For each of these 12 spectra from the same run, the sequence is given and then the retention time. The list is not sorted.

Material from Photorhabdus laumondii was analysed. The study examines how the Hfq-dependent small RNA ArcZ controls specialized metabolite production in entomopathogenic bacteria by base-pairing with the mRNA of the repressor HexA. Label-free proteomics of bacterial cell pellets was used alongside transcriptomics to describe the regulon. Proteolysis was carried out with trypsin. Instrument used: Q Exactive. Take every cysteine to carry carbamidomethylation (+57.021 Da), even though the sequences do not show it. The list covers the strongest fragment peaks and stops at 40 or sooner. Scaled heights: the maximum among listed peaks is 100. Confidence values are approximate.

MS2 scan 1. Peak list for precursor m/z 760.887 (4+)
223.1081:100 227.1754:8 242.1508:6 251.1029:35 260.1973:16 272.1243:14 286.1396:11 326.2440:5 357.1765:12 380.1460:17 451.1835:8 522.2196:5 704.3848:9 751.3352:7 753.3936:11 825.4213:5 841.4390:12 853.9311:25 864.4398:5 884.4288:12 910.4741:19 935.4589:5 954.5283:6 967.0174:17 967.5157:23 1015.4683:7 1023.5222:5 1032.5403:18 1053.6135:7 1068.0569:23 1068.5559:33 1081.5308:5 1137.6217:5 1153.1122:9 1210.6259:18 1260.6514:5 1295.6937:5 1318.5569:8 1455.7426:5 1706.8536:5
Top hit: SYEAAVDGLAMLIGGHCEIVLHSLEDLK
Confidence in the match: very strong
Annotation:
mz,ion
260.1973,y2
704.3848,y6
841.4390,y7
954.5283,y8
1455.7426,y12
825.4213,y14 2+
1706.8536,y15
853.9311,y15 2+
910.4741,y16 2+
967.0174,y17 2+
1032.5403,y18 2+
1068.0569,y19 2+
1153.1122,y21 2+
1210.6259,y22 2+
251.1029,b2
380.1460,b3
451.1835,b4
522.2196,b5
1023.5222,y18-H2O 2+
223.1081,a2
227.1754,int(LI)
242.1508,int(AAV)
272.1243,int(EAA)
286.1396,int(AVD)
326.2440,int(IVL)
357.1765,int(AAVD)
967.5157,y17 2+ 13C
1068.5559,y19 2+ 13C
tR = 78.8 min

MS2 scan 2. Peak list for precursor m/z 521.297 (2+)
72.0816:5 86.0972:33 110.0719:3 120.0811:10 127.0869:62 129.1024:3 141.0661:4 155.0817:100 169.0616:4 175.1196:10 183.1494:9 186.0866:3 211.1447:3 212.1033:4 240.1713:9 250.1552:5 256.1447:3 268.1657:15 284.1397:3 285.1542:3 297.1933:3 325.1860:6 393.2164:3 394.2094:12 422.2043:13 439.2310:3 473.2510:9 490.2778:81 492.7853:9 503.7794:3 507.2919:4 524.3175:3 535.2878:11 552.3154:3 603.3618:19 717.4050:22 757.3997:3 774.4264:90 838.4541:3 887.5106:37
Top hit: GPLGNIPAFR
Confidence in the match: very strong
Annotation:
mz,ion
175.1196,y1
490.2778,y4
603.3618,y5
717.4050,y6
774.4264,y7
887.5106,y8
492.7853,y9 2+
155.0817,b2
268.1657,b3
325.1860,b4
439.2310,b5
552.3154,b6
473.2510,y4-NH3
757.3997,y7-NH3
250.1552,b3-H2O
422.2043,b5-NH3
535.2878,b6-NH3
127.0869,a2
240.1713,a3
297.1933,a4
524.3175,a6
183.1494,int(PL-CO)
211.1447,int(PL)
285.1542,int(LGN)
86.0972,immonium L/I
120.0811,immonium F
tR = 46.1 min

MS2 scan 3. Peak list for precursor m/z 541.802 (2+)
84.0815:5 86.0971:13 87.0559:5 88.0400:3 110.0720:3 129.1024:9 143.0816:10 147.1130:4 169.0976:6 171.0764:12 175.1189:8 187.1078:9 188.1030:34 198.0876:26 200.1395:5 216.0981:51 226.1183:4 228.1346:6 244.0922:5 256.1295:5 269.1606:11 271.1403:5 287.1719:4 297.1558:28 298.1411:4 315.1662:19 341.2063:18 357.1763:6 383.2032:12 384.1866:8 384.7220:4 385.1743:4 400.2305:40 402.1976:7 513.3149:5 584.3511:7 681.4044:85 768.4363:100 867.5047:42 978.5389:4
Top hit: NTVSPAIPQR
Confidence in the match: very strong
Annotation:
mz,ion
175.1189,y1
400.2305,y3
513.3149,y4
584.3511,y5
681.4044,y6
341.2063,y6 2+
768.4363,y7
384.7220,y7 2+
867.5047,y8
216.0981,b2
315.1662,b3
402.1976,b4
383.2032,y3-NH3
198.0876,b2-H2O
297.1558,b3-H2O
298.1411,b3-NH3
384.1866,b4-H2O
385.1743,b4-NH3
87.0559,a1
188.1030,a2
287.1719,a3
169.0976,int(PA)
187.1078,int(VS)
226.1183,int(PQ)
256.1295,int(SPA)
86.0971,immonium L/I
tR = 20.7 min

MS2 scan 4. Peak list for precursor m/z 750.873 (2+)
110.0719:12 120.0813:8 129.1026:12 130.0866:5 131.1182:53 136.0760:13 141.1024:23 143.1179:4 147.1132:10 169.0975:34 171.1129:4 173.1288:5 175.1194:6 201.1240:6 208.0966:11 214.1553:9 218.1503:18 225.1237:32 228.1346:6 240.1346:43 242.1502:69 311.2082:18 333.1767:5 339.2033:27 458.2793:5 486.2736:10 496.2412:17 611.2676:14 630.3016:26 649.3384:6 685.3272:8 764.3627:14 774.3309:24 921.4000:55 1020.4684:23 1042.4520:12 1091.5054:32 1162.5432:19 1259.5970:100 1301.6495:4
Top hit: IQPAAVFYDYDAK
Confidence in the match: very strong
Annotation:
mz,ion
147.1132,y1
218.1503,y2
333.1767,y3
496.2412,y4
611.2676,y5
774.3309,y6
921.4000,y7
1020.4684,y8
1091.5054,y9
1162.5432,y10
1259.5970,y11
630.3016,y11 2+
242.1502,b2
339.2033,b3
129.1026,y1-H2O
130.0866,y1-NH3
201.1240,y2-NH3
685.3272,y12-H2O 2+
225.1237,b2-NH3
214.1553,a2
311.2082,a3
141.1024,int(PA-CO)
143.1179,int(AV-CO)
169.0975,int(PA)
171.1129,int(AV)
240.1346,int(PAA)
486.2736,int(PAAVF)
649.3384,int(PAAVFY)
120.0813,immonium F
136.0760,immonium Y
tR = 46.7 min

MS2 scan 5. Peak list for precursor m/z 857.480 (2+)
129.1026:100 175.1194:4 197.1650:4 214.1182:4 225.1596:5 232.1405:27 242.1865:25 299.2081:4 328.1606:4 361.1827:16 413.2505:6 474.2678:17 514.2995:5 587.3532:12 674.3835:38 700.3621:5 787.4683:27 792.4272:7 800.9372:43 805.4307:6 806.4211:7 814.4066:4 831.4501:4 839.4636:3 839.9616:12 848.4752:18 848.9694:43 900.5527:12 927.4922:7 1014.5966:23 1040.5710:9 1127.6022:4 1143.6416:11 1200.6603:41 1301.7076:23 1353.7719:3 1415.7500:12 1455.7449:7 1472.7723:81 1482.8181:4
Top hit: LKGNTGENLLSLLEGR
Confidence in the match: very strong
Annotation:
mz,ion
175.1194,y1
232.1405,y2
361.1827,y3
474.2678,y4
587.3532,y5
674.3835,y6
787.4683,y7
900.5527,y8
1014.5966,y9
1143.6416,y10
1200.6603,y11
1301.7076,y12
1415.7500,y13
1472.7723,y14
800.9372,y15 2+
242.1865,b2
299.2081,b3
413.2505,b4
514.2995,b5
700.3621,b7
814.4066,b8
927.4922,b9
1040.5710,b10
1127.6022,b11
1353.7719,b13
1482.8181,b14
1455.7449,y14-NH3
792.4272,y15-NH3 2+
225.1596,b2-NH3
848.4752,precursor-H2O 2+
848.9694,precursor-NH3 2+
tR = 60.9 min

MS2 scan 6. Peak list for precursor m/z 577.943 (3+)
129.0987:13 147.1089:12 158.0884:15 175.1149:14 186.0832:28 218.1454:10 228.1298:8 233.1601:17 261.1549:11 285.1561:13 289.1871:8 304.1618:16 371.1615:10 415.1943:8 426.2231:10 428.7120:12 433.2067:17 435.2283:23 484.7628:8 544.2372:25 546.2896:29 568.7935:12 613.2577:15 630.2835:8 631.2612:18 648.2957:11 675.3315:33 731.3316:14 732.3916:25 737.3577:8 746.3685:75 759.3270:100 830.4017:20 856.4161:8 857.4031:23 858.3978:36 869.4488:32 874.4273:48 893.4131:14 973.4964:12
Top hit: REEESQVQAELEER
Confidence in the match: very strong
Annotation:
mz,ion
304.1618,y2
433.2067,y3
546.2896,y4
675.3315,y5
746.3685,y6
874.4273,y7
973.4964,y8
415.1943,b3
544.2372,b4
759.3270,b6
858.3978,b7
856.4161,y7-H2O
857.4031,y7-NH3
428.7120,y7-H2O 2+
613.2577,b5-H2O
371.1615,b6-H2O 2+
731.3316,a6
830.4017,a7
228.1298,int(QV)
tR = 25.6 min

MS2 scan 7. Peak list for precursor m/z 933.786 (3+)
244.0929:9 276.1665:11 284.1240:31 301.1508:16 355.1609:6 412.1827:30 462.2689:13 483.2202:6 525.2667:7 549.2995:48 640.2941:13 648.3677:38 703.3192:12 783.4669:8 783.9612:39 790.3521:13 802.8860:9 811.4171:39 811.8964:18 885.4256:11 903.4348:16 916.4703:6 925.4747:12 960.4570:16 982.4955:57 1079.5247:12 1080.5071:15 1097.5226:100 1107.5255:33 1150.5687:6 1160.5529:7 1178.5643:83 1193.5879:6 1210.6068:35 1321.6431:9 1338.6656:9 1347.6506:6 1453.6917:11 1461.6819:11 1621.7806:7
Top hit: FDGFVHSIGFAPADQLDGNYVSSVTR
Confidence in the match: very strong
Annotation:
mz,ion
276.1665,y2
462.2689,y4
549.2995,y5
648.3677,y6
925.4747,y8
982.4955,y9
1097.5226,y10
1210.6068,y11
1338.6656,y12
1453.6917,y13
1621.7806,y15
703.3192,b6
790.3521,b7
903.4348,b8
960.4570,b9
1107.5255,b10
1178.5643,b11
1461.6819,b14
1193.5879,y11-NH3
1321.6431,y12-NH3
802.8860,y15-NH3 2+
885.4256,b8-H2O
1160.5529,b11-H2O
1079.5247,a10
1150.5687,a11
244.0929,int(DQ)
284.1240,int(PAD)
355.1609,int(APAD)
412.1827,int(PADQ)
525.2667,int(PADQL)
640.2941,int(PADQLD)
tR = 60.3 min

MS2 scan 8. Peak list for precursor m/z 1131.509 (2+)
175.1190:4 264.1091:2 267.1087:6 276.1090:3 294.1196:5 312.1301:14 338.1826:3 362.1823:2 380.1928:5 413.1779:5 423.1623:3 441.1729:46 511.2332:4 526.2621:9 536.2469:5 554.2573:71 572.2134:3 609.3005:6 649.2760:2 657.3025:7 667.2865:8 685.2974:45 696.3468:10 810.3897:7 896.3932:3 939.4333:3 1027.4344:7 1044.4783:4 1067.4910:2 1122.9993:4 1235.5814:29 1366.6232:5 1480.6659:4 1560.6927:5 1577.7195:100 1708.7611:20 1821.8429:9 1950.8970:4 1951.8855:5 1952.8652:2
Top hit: SSHELMPNMPAQENPFNYR
Confidence in the match: very strong
Annotation:
mz,ion
175.1190,y1
338.1826,y2
696.3468,y5
810.3897,y6
939.4333,y7
1067.4910,y8
1235.5814,y10
1366.6232,y11
1480.6659,y12
1577.7195,y13
1708.7611,y14
1821.8429,y15
1950.8970,y16
312.1301,b3
441.1729,b4
554.2573,b5
685.2974,b6
896.3932,b8
1027.4344,b9
1560.6927,y13-NH3
294.1196,b3-H2O
423.1623,b4-H2O
536.2469,b5-H2O
667.2865,b6-H2O
413.1779,a4
526.2621,a5
657.3025,a6
1122.9993,precursor-NH3 2+
267.1087,int(HE)
362.1823,int(HEL-H2O)
380.1928,int(HEL)
511.2332,int(HELM)
1951.8855,y16 13C
1952.8652,y16 13C2
tR = 46.0 min

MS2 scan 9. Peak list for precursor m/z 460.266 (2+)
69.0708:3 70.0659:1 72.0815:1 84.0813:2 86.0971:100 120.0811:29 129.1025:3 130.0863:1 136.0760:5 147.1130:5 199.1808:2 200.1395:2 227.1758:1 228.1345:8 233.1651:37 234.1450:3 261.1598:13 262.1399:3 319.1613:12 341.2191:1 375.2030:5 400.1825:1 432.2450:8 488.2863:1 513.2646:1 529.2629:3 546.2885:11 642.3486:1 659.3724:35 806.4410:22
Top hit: IFLNIGDK
Confidence in the match: very strong
Annotation:
mz,ion
147.1130,y1
262.1399,y2
319.1613,y3
432.2450,y4
546.2885,y5
659.3724,y6
806.4410,y7
261.1598,b2
488.2863,b4
129.1025,y1-H2O
130.0863,y1-NH3
529.2629,y5-NH3
642.3486,y6-NH3
233.1651,a2
200.1395,int(LN-CO)
228.1345,int(LN)
341.2191,int(LNI)
375.2030,int(FLN)
400.1825,int(NIGD)
84.0813,immonium K-NH3
86.0971,immonium L/I
120.0811,immonium F
tR = 41.0 min

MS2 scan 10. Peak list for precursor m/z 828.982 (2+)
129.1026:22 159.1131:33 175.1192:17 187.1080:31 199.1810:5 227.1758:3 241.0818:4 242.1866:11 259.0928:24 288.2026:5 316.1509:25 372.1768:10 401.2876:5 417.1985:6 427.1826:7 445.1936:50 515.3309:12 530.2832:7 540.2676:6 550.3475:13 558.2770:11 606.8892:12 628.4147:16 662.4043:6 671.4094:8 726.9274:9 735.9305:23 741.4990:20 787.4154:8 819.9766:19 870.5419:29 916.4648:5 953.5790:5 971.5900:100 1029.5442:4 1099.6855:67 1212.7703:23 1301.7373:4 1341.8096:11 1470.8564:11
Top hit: SVEELKTELLNLLR
Confidence in the match: very strong
Annotation:
mz,ion
175.1192,y1
288.2026,y2
401.2876,y3
515.3309,y4
628.4147,y5
741.4990,y6
870.5419,y7
971.5900,y8
1099.6855,y9
550.3475,y9 2+
1212.7703,y10
606.8892,y10 2+
1341.8096,y11
671.4094,y11 2+
1470.8564,y12
735.9305,y12 2+
187.1080,b2
316.1509,b3
445.1936,b4
558.2770,b5
787.4154,b7
916.4648,b8
1029.5442,b9
953.5790,y8-H2O
662.4043,y11-H2O 2+
726.9274,y12-H2O 2+
427.1826,b4-H2O
540.2676,b5-H2O
159.1131,a2
417.1985,a4
530.2832,a5
819.9766,precursor-H2O 2+
199.1810,int(LL-CO)
227.1758,int(LL)
241.0818,int(EE-H2O)
242.1866,int(LK)
259.0928,int(EE)
372.1768,int(EEL)
tR = 71.9 min

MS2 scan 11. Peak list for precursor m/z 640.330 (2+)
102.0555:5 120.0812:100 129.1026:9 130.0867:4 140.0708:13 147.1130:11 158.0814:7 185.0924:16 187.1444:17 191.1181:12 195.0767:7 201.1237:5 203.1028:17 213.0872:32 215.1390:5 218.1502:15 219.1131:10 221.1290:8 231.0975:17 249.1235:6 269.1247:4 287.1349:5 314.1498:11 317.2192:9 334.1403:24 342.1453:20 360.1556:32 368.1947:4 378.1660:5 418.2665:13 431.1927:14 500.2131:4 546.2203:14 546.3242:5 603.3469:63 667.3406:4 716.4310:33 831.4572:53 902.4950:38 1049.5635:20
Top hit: ETFADIGQTVAK
Confidence in the match: very strong
Annotation:
mz,ion
147.1130,y1
218.1502,y2
317.2192,y3
418.2665,y4
546.3242,y5
603.3469,y6
716.4310,y7
831.4572,y8
902.4950,y9
1049.5635,y10
231.0975,b2
378.1660,b3
129.1026,y1-H2O
130.0867,y1-NH3
201.1237,y2-NH3
213.0872,b2-H2O
360.1556,b3-H2O
431.1927,b4-H2O
546.2203,b5-H2O
102.0555,a1
203.1028,a2
191.1181,int(FA-CO)
219.1131,int(FA)
221.1290,int(TF-CO)
249.1235,int(TF)
269.1247,int(GQT-H2O)
287.1349,int(GQT)
334.1403,int(FAD)
120.0812,immonium F
tR = 35.6 min

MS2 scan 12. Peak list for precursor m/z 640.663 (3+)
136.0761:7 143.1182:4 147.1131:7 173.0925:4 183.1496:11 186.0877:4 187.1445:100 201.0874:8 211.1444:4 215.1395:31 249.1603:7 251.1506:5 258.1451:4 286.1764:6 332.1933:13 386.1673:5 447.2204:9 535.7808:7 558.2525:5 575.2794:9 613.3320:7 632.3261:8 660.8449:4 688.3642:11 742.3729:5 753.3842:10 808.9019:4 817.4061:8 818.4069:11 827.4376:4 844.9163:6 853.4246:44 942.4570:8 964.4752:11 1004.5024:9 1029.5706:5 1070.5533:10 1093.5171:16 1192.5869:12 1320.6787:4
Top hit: TLAEGQKVEFEIQDGQK
Confidence in the match: very strong
Annotation:
mz,ion
147.1131,y1
332.1933,y3
447.2204,y4
575.2794,y5
688.3642,y6
817.4061,y7
964.4752,y8
1093.5171,y9
1192.5869,y10
1320.6787,y11
660.8449,y11 2+
753.3842,y13 2+
853.4246,y15 2+
215.1395,b2
286.1764,b3
258.1451,y2-NH3
558.2525,y5-NH3
808.9019,y14-H2O 2+
844.9163,y15-NH3 2+
187.1445,a2
173.0925,int(AE-CO)
186.0877,int(GQ)
201.0874,int(AE)
386.1673,int(AEGQ)
tR = 32.8 min